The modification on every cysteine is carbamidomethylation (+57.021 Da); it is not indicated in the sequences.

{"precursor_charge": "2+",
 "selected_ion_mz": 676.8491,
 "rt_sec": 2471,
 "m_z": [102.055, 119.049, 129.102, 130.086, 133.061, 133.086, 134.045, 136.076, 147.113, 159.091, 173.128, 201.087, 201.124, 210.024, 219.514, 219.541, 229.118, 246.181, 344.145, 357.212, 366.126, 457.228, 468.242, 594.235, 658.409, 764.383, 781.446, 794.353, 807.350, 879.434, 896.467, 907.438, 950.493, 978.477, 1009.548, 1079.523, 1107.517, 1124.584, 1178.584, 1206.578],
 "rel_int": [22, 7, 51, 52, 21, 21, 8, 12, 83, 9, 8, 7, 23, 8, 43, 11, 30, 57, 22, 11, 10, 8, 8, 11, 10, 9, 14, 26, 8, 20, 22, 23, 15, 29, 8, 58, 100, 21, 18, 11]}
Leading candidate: S(+27.99)IIDDKNINHR
Estimated confidence: very weak, 30%
Other candidates: IDNQEHNQKVK (very weak, 5%); (+27.99)-SIIDDKNINHR (very weak, 5%)
Ion assignments for the first candidate: a2+ at 201.124 | b2+ at 229.118 | b4+ at 457.228 | y6+ at 781.446 | y7-NH3+ at 879.434 | y7+ at 896.467 | y9+ at 1124.584 | b10+ at 1178.584

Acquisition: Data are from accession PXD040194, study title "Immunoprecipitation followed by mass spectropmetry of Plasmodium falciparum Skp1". Organism: Plasmodium falciparum 3D7. enzyme=trypsin. Instrument: Q Exactive HF (fragmentation by HCD).